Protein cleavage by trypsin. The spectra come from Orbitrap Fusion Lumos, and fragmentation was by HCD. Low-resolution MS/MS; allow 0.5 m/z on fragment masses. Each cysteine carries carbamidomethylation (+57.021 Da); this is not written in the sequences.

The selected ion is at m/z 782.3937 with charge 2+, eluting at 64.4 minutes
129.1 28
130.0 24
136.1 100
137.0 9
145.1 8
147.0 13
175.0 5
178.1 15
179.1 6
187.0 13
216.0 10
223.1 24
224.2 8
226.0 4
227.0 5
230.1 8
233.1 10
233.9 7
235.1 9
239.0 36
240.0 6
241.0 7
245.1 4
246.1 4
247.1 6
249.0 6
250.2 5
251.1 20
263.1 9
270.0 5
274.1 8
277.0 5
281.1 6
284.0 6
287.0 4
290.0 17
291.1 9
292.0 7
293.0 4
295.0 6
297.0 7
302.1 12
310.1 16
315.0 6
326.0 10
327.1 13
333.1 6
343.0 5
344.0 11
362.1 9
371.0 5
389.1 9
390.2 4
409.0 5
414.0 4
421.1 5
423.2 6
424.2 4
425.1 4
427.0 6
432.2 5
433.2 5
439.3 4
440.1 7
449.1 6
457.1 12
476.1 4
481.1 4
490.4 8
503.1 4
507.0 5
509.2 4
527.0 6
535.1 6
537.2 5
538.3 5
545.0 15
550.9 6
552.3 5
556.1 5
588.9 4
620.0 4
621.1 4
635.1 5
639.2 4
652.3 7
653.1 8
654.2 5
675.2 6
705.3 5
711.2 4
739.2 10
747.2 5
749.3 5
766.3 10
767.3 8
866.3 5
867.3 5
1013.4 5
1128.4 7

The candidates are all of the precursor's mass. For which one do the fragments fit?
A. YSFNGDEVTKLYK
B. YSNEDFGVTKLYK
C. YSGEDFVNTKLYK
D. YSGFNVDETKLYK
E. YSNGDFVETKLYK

Candidate C. b and y ions matched in the spectrum: 8 for A, 7 for B, 11 for C, 8 for D and 8 for E.

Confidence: 0.99
Peak labels: 147.0 is y(1) +K; 310.1 is y(2) +Y; 423.2 is y(3) +L; 652.3 is y(5) +TK; 766.3 is y(6) +N; 251.1 is b(2) +YS; 1013.4 is b(9); 129.1 is y(1)-H2O; 749.3 is y(6)-NH3; 233.1 is b(2)-H2O; 290.0 is b(3)-H2O; 223.1 is a(2); 409.0 is a(4)